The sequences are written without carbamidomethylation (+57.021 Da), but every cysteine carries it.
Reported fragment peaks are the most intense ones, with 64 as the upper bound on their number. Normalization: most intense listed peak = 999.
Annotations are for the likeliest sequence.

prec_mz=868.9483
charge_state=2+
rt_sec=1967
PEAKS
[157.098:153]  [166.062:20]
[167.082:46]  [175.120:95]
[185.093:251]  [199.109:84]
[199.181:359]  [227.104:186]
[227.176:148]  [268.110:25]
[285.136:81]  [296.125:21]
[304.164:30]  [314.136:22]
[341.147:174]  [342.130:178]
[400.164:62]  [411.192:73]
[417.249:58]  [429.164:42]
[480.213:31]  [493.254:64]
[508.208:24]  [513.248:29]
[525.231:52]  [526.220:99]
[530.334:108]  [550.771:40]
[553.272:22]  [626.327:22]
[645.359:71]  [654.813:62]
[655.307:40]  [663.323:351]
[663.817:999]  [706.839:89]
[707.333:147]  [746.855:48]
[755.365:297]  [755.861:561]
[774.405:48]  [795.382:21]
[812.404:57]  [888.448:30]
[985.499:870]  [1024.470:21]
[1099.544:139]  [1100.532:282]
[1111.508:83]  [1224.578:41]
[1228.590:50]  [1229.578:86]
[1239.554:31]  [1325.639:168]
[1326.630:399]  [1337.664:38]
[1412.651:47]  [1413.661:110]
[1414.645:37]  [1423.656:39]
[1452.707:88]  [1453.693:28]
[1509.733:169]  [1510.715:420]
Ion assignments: 175.120 -> y1 +R; 304.164 -> y2 +E; 417.249 -> y3 +L; 530.334 -> y4 +I; 645.359 -> y5 +D; 774.405 -> y6 +E; 888.448 -> y7 +N; 985.499 -> y8 +P; 493.254 -> y8(2+); 1100.532 -> y9 +N[+0.9840]; 550.771 -> y9(2+); 1229.578 -> y10 +E; 1326.630 -> y11 +P; 663.817 -> y11(2+); 1413.661 -> y12 +S; 707.333 -> y12(2+); 1510.715 -> y13 +P; 755.861 -> y13(2+); 812.404 -> y14(2+) +I; 227.176 -> b2 +II; 654.813 -> y11-18(2+); 655.307 -> y11-17(2+); 746.855 -> y13-18(2+); 199.181 -> a2; 157.098 -> internal-PS-28; 167.082 -> internal-PS-18; 185.093 -> internal-PS; 199.109 -> internal-PE-28; 227.104 -> internal-PE; 296.125 -> internal-SPE-18; 314.136 -> internal-SPE; 341.147 -> internal-PNE; 342.130 -> internal-PEN[+0.9840]; 411.192 -> internal-PSPE; 429.164 -> internal-SPEN[+0.9840]; 526.220 -> internal-PSPEN[+0.9840]
Matches: {"IIPSPEN[+0.9840]PNEDILER": 0.98}
Formula: C75H121N19O28; Calculated monoisotopic mass: 1735.8628 Da; Error: +11.0 ppm; Intensity explained: 75%; Bond coverage: 14 of 14; Residues whose order the peaks leave open: none

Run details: Biological source: Equus caballus. Sample details: material: airway mucus from bronchoalveolar lavage fluid; extract: Alcian Blue precipitated mucus pellet, FASP tryptic digest. Digestion: trypsin. Note that the data were acquired on Q Exactive HF with HCD fragmentation.